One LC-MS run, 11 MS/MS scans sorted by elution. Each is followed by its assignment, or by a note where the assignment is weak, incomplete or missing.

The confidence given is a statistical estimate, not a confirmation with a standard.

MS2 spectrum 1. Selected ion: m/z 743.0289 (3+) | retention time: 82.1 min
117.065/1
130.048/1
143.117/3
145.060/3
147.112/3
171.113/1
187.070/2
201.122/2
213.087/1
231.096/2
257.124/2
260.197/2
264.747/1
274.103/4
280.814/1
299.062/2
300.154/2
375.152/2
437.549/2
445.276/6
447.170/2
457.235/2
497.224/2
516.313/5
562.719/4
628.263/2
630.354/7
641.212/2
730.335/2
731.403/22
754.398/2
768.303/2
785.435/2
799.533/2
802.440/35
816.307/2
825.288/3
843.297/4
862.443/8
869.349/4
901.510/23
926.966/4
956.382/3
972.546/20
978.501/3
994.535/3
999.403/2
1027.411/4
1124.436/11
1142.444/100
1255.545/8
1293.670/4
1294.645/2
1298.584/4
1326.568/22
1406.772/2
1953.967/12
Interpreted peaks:
* 117.07 = a2
* 143.12 = int(AV-CO)
* 145.06 = b2
* 147.11 = y1
* 171.11 = int(AV)
* 187.07 = int(GE)
* 213.09 = int(ET-H2O)
* 231.10 = int(ET)
* 257.12 = int(AGQ)
* 260.20 = y2
* 274.10 = b3
* 300.15 = int(IAD)
* 375.15 = b4
* 445.28 = y4
* 516.31 = y5
* 630.35 = y6
* 731.40 = y7
* 785.44 = y16-NH3 2+
* 802.44 = y8
* 825.29 = b8-H2O
* 843.30 = b8
* 862.44 = y17 2+
* 901.51 = y9
* 926.97 = y18 2+
* 956.38 = b9
* 972.55 = y10
* 1027.41 = b10
* 1124.44 = b11-H2O
* 1142.44 = b11
* 1326.57 = b13
* 1953.97 = y19
Putative peptide: SGETEDTTIADIAVATNAGQIK + a sodium ion in place of a proton (+21.982 Da) (site open) (probable)

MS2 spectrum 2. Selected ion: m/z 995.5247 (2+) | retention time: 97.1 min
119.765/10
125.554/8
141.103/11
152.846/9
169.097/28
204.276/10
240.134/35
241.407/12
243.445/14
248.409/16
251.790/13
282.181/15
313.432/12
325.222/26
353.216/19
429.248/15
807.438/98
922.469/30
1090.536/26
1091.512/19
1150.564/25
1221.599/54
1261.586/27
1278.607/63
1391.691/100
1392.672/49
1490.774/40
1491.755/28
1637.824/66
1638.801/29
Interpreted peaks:
* 141.10 = a2
* 169.10 = b2
* 240.13 = b3
* 282.18 = int(PAI)
* 325.22 = a4
* 353.22 = b4
* 429.25 = int(PAIF)
* 807.44 = y7
* 922.47 = y8
* 1150.56 = y10
* 1261.59 = y11-NH3
* 1278.61 = y11
* 1391.69 = y12
* 1490.77 = y13
* 1637.82 = y14
Putative peptide: APAIFVIQNNN[+0.9840]YAISTPR (probable)
Chemical formula: C90H140N24O27

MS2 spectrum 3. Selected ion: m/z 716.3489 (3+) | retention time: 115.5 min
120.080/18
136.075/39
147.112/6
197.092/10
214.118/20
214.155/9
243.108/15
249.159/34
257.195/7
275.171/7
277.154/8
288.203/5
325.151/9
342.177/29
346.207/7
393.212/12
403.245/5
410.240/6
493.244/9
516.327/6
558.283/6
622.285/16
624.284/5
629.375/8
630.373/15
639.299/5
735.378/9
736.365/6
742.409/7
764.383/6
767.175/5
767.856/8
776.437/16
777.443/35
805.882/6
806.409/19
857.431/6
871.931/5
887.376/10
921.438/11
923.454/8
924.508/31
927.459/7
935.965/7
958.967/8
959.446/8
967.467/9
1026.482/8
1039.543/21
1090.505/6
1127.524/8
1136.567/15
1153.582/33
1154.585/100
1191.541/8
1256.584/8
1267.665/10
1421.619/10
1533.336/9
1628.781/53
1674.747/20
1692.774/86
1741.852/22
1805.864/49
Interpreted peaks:
* 120.08 = F immonium
* 147.11 = y1
* 197.09 = b2-NH3
* 214.12 = b2
* 275.17 = y2
* 325.15 = b3-NH3
* 342.18 = b3
* 346.21 = y3
* 493.24 = y4
* 558.28 = y5-CH4SO
* 622.29 = y5
* 735.38 = y6
* 742.41 = y7-CH4SO
* 767.86 = y13 2+
* 806.41 = y7
* 967.47 = y17 2+
* 1026.48 = y9-CH4SO
* 1039.54 = b10-H2O
* 1191.54 = y10
* 1256.58 = y11-CH4SO
* 1421.62 = y12
* 1628.78 = y15-CH4SO
* 1674.75 = y15-H2O
* 1692.77 = y15
* 1741.85 = y16-CH4SO
* 1805.86 = y16
Putative peptide: VNQIGTLTETFDAIEM[+15.9949]AQK with a sodium ion in place of a proton (+21.982 Da) (unlocalised) (probable)

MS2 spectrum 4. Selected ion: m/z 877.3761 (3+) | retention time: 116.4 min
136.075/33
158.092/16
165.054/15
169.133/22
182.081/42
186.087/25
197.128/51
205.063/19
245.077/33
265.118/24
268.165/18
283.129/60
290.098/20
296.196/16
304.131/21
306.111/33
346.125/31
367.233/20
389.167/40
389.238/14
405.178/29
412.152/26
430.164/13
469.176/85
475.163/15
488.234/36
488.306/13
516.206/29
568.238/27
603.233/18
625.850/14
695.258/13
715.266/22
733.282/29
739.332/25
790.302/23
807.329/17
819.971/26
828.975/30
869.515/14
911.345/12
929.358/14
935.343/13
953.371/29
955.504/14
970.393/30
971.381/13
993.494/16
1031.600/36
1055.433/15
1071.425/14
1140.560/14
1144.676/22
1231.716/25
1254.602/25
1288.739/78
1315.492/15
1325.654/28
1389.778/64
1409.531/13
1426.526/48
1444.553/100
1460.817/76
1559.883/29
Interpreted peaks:
* 136.08 = Y immonium
* 158.09 = a2
* 182.08 = y1
* 186.09 = b2
* 265.12 = y2-H2O
* 283.13 = y2
* 290.10 = int(SSD)
* 304.13 = int(VGM[+15.9949])
* 306.11 = int(GM[+15.9949]T)
* 346.13 = int(TED)
* 389.17 = int(VSSD)
* 405.18 = int(VGM[+15.9949]T)
* 412.15 = y3-H2O
* 430.16 = y3
* 469.18 = y4-H2O
* 475.16 = int(TEDE)
* 516.21 = b5
* 568.24 = y5-H2O
* 603.23 = b6
* 733.28 = b7-NH3
* 790.30 = b8-NH3
* 807.33 = b8
* 953.37 = b9-NH3
* 970.39 = b9
* 1071.43 = b10
* 1315.49 = b12
* 1426.53 = b13-H2O
* 1444.55 = b13
Putative peptide: NASNESFGYTEDEIVSSDVVGM[+15.9949]TY (probable)
Chemical formula: C111H164N26O46S

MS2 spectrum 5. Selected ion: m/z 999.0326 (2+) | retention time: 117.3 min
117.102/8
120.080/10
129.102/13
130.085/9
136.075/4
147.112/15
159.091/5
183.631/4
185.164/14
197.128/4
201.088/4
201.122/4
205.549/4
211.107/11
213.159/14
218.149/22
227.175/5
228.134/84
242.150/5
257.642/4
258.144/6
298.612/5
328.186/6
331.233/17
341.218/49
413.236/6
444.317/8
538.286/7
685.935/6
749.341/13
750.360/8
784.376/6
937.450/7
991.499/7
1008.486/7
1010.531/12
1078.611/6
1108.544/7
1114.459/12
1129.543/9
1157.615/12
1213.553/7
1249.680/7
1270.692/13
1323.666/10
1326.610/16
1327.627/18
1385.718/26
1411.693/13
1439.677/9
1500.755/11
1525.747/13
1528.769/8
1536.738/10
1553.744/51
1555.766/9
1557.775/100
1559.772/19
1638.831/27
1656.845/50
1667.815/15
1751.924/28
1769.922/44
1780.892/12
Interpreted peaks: no ion series assigned
Putative peptide: no reliable match

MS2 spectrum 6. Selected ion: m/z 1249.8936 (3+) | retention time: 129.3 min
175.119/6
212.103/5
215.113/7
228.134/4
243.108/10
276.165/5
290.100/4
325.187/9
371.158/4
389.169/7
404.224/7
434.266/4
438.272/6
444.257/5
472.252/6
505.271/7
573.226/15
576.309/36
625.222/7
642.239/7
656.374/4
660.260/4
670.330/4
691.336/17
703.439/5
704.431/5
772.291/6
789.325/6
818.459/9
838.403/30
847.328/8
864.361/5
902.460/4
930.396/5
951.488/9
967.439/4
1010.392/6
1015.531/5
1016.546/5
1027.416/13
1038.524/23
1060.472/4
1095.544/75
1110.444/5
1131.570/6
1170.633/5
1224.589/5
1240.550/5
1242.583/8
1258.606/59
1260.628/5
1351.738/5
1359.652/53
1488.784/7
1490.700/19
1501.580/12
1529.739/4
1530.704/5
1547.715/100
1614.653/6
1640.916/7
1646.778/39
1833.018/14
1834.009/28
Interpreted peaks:
* 175.12 = y1
* 215.11 = a2
* 243.11 = b2
* 276.17 = y2
* 290.10 = int(SSD)
* 389.17 = int(VSSD)
* 404.22 = y3
* 505.27 = y4
* 573.23 = b5
* 576.31 = y5
* 642.24 = b6-H2O
* 660.26 = b6
* 691.34 = y6
* 789.33 = b7-H2O
* 838.40 = y7
* 847.33 = b8-NH3
* 951.49 = y8
* 1010.39 = b9-NH3
* 1027.42 = b9
* 1038.52 = y9
* 1095.54 = y10
* 1110.44 = b10-H2O
* 1258.61 = y11
* 1359.65 = y12
* 1490.70 = y13
* 1501.58 = b13
* 1530.70 = y14-NH3
* 1547.72 = y14
* 1614.65 = b14
* 1646.78 = y15
Putative peptide: [+57.0215]-NASNESFGYTEDEIVSSDVVGMTYGSLFDATQTR (uncertain)

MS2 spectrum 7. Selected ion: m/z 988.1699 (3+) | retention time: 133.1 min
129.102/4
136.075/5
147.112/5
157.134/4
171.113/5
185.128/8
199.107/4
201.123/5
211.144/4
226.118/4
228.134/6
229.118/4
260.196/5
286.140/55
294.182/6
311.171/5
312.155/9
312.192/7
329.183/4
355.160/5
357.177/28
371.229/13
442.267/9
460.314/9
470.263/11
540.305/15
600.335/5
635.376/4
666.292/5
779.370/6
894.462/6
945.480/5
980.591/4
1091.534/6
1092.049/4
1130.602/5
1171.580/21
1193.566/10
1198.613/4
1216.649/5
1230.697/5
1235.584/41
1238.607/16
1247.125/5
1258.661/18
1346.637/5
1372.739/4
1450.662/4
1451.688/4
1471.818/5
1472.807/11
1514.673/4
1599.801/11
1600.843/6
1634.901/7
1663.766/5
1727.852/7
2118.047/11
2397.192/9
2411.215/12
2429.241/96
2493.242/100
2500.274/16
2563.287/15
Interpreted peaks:
* 129.10 = y1-H2O
* 147.11 = y1
* 171.11 = b2
* 260.20 = y2
* 286.14 = b3
* 294.18 = int(PTL-H2O)
* 312.19 = int(PTL)
* 355.16 = int(QPE)
* 357.18 = int(GDLA)
* 442.27 = a5
* 460.31 = y4
* 470.26 = b5
* 540.31 = int(PTLLD)
* 894.46 = y8
* 1091.53 = y19 2+
* 1171.58 = y11-CH4SO
* 1198.61 = y21 2+
* 1235.58 = y11
* 1238.61 = y22-NH3 2+
* 1247.13 = y22 2+
* 1450.66 = y13-CH4SO
* 1514.67 = y13
* 2429.24 = y22-CH4SO
* 2493.24 = y22
* 2500.27 = y23-CH4SO
Putative peptide: LGDLAPTLLDLLNVEQPEDM[+15.9949]TGESLIK and a sodium ion in place of a proton (+21.982 Da), position not fixed by the fragments (uncertain)

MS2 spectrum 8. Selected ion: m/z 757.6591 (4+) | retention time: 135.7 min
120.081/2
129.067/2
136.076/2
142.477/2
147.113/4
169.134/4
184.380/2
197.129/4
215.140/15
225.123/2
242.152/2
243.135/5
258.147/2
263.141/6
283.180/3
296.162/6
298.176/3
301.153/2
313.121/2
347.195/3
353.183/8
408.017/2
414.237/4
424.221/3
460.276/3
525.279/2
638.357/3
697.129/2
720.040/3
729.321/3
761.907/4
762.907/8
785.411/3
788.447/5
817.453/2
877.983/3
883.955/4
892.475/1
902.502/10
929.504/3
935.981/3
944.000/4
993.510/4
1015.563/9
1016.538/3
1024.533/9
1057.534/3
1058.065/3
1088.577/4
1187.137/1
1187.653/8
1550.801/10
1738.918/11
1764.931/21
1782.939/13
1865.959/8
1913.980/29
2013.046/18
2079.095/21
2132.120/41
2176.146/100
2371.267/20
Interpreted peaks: no ion series assigned
Putative peptide: unknown

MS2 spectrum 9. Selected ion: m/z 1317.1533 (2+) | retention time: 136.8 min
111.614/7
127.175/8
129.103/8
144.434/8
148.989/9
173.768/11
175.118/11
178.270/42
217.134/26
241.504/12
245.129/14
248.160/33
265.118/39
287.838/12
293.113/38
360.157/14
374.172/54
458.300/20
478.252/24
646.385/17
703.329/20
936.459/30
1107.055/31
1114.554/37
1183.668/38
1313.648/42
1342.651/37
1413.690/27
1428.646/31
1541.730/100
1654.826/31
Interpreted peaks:
* 129.10 = y1-H2O
* 217.13 = int(PF-CO)
* 245.13 = int(PF)
* 248.16 = y2
* 265.12 = a2
* 293.11 = b2
* 360.16 = int(PFD)
* 374.17 = int(PFE)
* 478.25 = y4
* 936.46 = y8
* 1114.55 = y19 2+
* 1342.65 = b11
* 1428.65 = y12
* 1541.73 = y13
* 1654.83 = y14
Putative peptide: EYLPFESLILDLNQPFDVTETK plus a sodium ion in place of a proton (+21.982 Da), site not determined (uncertain)

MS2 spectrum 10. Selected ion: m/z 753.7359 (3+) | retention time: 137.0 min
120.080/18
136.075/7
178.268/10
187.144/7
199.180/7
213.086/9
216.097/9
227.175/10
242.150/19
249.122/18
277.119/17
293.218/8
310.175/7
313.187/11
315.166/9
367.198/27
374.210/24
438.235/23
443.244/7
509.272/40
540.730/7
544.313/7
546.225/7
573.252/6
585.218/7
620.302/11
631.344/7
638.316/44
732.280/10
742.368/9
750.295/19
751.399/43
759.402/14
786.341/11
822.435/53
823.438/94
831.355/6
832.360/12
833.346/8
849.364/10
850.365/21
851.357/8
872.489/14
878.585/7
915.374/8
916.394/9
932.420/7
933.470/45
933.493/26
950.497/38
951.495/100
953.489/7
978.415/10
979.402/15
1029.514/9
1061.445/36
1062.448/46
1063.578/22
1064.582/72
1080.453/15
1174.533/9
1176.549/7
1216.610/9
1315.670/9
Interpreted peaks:
* 199.18 = a2
* 227.18 = b2
* 374.21 = b3
* 443.24 = y4-NH3
* 544.31 = b5
* 631.34 = b6
* 742.37 = b7-NH3
* 759.40 = b7
* 872.49 = b8
* 1216.61 = b11
* 1315.67 = b12
Putative peptide: IIM[+15.9949]LGSQIDDNVANSIVSQLL (favoured)

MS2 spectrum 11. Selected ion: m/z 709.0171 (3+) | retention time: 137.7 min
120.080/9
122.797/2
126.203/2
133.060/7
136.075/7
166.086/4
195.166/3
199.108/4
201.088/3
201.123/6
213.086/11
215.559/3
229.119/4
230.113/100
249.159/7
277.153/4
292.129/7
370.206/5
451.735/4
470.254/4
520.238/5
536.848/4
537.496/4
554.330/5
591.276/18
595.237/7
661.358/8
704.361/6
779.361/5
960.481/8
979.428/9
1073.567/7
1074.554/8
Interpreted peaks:
* 136.08 = Y immonium
* 249.16 = a2
* 277.15 = b2
* 595.24 = y4
* 661.36 = b6
* 779.36 = y6
* 979.43 = y8
Putative peptide: YIIAEALSDAVAEALDW[+31.9898]DK (outside chance)

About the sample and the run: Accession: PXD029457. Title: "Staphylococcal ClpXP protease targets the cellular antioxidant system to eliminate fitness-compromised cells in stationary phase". The biological source of the sample is Staphylococcus aureus. 100 µg protein reduced (DTT), alkylated (iodoacetamide), trypsin digested, C18 cleaned; 500 ng on 50 cm PepMap C18 nanoLC, 155 min gradient; Orbitrap Fusion Lumos DDA, HCD, MS1 120k, MS2 30k. The proteins underwent trypsin digestion. Recorded on Orbitrap Fusion Lumos.